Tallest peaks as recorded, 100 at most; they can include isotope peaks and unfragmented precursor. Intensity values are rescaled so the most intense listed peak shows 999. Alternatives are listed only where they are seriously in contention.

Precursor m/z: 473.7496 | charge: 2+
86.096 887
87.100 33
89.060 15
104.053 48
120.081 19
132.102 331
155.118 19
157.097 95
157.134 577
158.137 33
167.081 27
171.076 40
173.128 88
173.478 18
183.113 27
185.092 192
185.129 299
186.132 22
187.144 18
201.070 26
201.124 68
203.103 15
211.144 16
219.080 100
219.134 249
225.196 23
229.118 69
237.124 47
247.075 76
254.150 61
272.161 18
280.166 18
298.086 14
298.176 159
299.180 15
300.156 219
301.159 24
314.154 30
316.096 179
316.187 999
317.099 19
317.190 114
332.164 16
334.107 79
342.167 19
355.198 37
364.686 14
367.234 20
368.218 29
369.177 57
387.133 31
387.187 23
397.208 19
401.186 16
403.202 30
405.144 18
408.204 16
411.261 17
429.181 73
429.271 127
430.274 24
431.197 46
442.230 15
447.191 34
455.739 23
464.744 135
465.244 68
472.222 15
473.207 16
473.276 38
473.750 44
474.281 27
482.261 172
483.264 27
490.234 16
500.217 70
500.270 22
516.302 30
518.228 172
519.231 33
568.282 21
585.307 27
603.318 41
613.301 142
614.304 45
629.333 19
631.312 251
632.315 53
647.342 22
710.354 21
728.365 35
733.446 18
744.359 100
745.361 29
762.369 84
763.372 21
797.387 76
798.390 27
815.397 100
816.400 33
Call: ALDMSLPSL (99%)
Modified residues: none
Theoretical neutral mass: 945.4841 Da
Matched intensity: 85%
Cleavages seen: 7 of 8
Measured neutral mass: 945.485 Da
Order not shown by the fragments: A1-L2
Fragment annotation:
m/z 316.187: y(3)
m/z 86.096: immonium L/I
m/z 157.134: a(2)
m/z 132.102: y(1)
m/z 185.129: b(2)
m/z 631.312: b(6)
m/z 219.134: y(2)
m/z 300.156: b(3)
m/z 185.092: int(PS)
m/z 316.096: int(DMS-H2O)
m/z 518.228: b(5)
m/z 298.176: y(3)-H2O
m/z 613.301: b(6)-H2O
m/z 464.744: precursor-H2O++
m/z 429.271: y(4)
m/z 317.190: y(3) 13C
m/z 815.397: b(8)
m/z 744.359: y(7)-H2O
m/z 219.080: int(MS)
m/z 157.097: int(PS-CO)
m/z 762.369: y(7)
m/z 334.107: int(DMS)
m/z 247.075: int(DM)
m/z 797.387: b(8)-H2O
m/z 500.217: b(5)-H2O
m/z 229.118: int(LD)
m/z 465.244: precursor-H2O++ 13C
m/z 201.124: y(2)-H2O
m/z 632.315: b(6) 13C
m/z 104.053: immonium M
m/z 431.197: b(4)
m/z 614.304: b(6)-H2O 13C
m/z 473.750: precursor++
m/z 603.318: a(6)
m/z 728.365: b(7)
m/z 447.191: int(LDMS)
m/z 816.400: b(8) 13C
m/z 158.137: a(2) 13C
m/z 87.100: immonium L/I 13C
m/z 519.231: b(5) 13C
m/z 516.302: y(5)
m/z 314.154: int(MSL-H2O)
m/z 403.202: a(4)
m/z 745.361: y(7)-H2O 13C
m/z 167.081: int(PS-H2O)
m/z 798.390: b(8)-H2O 13C
m/z 201.070: int(MS-H2O)
m/z 301.159: b(3) 13C
m/z 430.274: y(4) 13C
m/z 647.342: y(6)
m/z 186.132: b(2) 13C
m/z 763.372: y(7) 13C
m/z 710.354: b(7)-H2O
m/z 317.099: int(DMS-H2O) 13C
m/z 629.333: y(6)-H2O
m/z 272.161: a(3)
m/z 411.261: y(4)-H2O
m/z 332.164: int(MSL)
m/z 211.144: int(LP)
m/z 490.234: a(5)
m/z 299.180: y(3)-H2O 13C

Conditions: The sample was taken from Homo sapiens. Conditions of this sample: run type: fraction series; strain: SK-N-MC expressing HLA-A*02:01; material: cells; health: Ewing sarcoma; treatment: interferon gamma; dose: 100 IU/mL; time: 24 h; extract: HLA class I peptides (bb7.2 immunoprecipitation); fraction: 9. No protease was added before measurement. The measurements used Orbitrap Fusion as the mass spectrometer and HCD for fragmentation.